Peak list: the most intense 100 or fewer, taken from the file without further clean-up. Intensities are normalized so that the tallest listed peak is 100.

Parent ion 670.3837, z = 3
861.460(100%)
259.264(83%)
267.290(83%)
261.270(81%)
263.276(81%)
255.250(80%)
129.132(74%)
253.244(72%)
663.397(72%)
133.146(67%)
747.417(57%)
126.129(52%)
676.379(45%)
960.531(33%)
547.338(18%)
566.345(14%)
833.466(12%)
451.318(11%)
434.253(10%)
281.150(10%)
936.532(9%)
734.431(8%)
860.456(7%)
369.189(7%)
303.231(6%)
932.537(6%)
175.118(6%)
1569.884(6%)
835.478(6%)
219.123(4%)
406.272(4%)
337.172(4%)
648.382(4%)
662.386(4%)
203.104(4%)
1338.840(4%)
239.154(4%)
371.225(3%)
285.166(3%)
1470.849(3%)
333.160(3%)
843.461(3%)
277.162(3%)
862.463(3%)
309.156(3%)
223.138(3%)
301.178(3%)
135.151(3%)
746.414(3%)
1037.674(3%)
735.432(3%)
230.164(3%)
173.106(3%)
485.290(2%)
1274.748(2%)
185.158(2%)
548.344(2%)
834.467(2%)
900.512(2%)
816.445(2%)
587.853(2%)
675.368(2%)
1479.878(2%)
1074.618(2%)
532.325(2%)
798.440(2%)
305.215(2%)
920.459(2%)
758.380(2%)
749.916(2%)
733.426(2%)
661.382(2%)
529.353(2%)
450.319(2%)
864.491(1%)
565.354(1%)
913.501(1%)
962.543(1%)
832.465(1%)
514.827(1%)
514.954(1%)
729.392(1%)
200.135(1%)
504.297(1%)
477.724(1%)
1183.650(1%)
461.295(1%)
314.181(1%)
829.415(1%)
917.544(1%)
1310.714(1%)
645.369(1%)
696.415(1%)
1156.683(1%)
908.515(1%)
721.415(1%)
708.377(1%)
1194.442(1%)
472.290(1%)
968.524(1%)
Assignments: 451.32 (y1 +K[TMTpro]), 566.35 (y2 +D), 663.40 (y3 +P), 734.43 (y4 +A), 835.48 (y5 +T), 936.53 (y6 +T), 434.25 (b1 +[TMTpro]-E), 547.34 (b2 +L), 676.38 (b3 +E), 747.42 (b4 +A), 861.46 (b5 +N), 960.53 (b6 +V), 648.38 (a3), 833.47 (a5), 932.54 (a6), 305.22 (whole tag), 126.13 (reporter ion), 129.13 (reporter ion), 133.15 (reporter ion), 135.15 (reporter ion), 548.34 (b2+i), 735.43 (y4+i), 834.47 (a5+i), 862.46 (b5+i)
Proposed peptides:
- [TMTpro]-ELEANVITTAPDK[TMTpro] 99%
Chemical formula: C76[13C]14H151N17[15N]4O29
Calculated monoisotopic mass: 2008.1338 Da
Bonds covered: 12 of 12
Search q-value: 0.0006
Observed mass: 2008.129 Da
Order not fixed by the main ion series: none

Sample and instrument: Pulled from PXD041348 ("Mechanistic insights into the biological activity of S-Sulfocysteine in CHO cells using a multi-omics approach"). This sample is of Cricetulus griseus origin. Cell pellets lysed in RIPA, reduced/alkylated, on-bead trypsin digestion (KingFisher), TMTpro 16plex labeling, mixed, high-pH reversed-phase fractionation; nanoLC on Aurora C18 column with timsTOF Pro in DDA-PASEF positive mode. Recorded for this sample: run type: fraction series; strain: CHO-K1 GS; material: cells; extract: tryptic peptides, high pH reversed-phase fraction; fraction: fraction 2. Enzymatic digestion was performed using trypsin. The instrument in this experiment was timsTOF Pro.